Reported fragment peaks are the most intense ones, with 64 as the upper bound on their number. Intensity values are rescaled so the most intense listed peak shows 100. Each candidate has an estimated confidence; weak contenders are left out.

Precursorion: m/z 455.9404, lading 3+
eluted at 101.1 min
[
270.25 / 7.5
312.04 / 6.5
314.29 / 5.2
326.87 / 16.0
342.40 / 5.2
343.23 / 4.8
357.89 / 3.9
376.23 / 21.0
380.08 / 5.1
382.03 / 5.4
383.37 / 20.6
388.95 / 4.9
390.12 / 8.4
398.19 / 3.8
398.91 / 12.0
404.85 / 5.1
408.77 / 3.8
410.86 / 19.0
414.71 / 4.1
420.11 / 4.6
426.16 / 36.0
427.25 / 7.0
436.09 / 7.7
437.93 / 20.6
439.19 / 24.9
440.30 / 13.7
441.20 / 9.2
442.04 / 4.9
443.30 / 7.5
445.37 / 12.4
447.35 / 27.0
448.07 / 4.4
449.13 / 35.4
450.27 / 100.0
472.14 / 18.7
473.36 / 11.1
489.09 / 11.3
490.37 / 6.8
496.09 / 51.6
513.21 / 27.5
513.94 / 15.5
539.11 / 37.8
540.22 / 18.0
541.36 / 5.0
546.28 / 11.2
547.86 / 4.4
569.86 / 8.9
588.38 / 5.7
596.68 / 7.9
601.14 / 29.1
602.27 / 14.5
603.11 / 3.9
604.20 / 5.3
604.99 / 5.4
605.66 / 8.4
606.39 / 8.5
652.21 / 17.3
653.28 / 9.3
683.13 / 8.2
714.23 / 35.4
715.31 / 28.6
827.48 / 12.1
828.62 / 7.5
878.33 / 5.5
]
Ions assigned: y4 539.11, y3 426.16, b4 714.23, b3 601.14, y6++ 383.37, b2 472.14, y4 isotope 540.22, y5 652.21, y5++ 326.87, b3 isotope 602.27, b5 827.48, y5 isotope 653.28, b5 isotope 828.62, y3 isotope 427.25, y2 312.04
Match: [TMT6plex]-ELEIILNHR, confident
Modifications: a TMT 6/10/11-plex tag on the N-terminus
Calculated monoisotopic mass: 1364.7979 Da
Precursor error: +1.1 ppm
Intensity explained: 31%
Bond coverage: 6 of 8
Precursor neutral mass: 1364.799 Da

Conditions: Species in the dataset: Homo sapiens and Mus musculus. The sample: material: hippocampus; tmt channels: Ubqln2 knockout and wild type littermates mixed; method: TMT10-plex SPS-MS3, Orbitrap Fusion; fraction: 6. The protease here was trypsin. The fragmentation method was CID. Fragment tolerance: 0.5 m/z.